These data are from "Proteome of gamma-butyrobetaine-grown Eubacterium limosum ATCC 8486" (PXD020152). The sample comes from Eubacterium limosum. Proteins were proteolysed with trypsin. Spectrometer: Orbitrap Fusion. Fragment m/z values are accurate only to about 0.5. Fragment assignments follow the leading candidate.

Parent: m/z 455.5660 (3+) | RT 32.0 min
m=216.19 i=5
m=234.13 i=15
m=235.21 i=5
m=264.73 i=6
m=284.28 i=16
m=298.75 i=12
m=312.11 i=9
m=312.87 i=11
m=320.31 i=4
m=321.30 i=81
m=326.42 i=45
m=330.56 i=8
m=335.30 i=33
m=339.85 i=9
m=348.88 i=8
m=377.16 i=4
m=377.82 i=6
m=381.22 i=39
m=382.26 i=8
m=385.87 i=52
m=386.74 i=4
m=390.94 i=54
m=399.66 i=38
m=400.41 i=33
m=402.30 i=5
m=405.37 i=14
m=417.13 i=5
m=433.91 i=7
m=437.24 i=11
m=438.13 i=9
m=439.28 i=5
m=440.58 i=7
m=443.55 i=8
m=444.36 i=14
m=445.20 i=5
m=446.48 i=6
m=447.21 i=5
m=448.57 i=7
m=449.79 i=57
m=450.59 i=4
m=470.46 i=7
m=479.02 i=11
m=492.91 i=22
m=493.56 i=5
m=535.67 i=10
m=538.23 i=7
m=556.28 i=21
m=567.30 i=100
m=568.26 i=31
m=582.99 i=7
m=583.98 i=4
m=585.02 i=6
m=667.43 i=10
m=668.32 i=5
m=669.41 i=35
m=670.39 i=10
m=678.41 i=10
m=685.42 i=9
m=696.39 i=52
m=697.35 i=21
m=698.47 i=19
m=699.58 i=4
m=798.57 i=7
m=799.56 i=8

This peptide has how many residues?
It contains 12 residues.

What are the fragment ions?
216.19: y2-H2O
234.13: y2
284.28: y5 2+
326.42: b6-H2O 2+
335.30: b6 2+
339.85: y6-H2O 2+
348.88: y6 2+
381.22: y3
382.26: y3 iso1
390.94: b7-H2O 2+
399.66: b7 2+
405.37: y7 2+
449.79: p-H2O 3+
479.02: y8 2+
492.91: b9 2+
556.28: b5
567.30: y5
568.26: y5 iso1
582.99: y10 2+
669.41: b6
670.39: b6 iso1
696.39: y6
697.35: y6 iso1
798.57: b7

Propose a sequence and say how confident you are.
SLHAFLEDAFSK, probability 99%

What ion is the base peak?
The peak at m/z 567.30 belongs to y5, i.e. the last 5 residues (DAFSK), charge 1+.

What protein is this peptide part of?
Ppx/GppA phosphatase family protein (PTZ04_09785, A0ABT5UNN7), residues 181 to 192; the same sequence is also encoded elsewhere (other genes: 2).

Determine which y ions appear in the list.
y2, y3, y5, y6, y7, y8 and y10.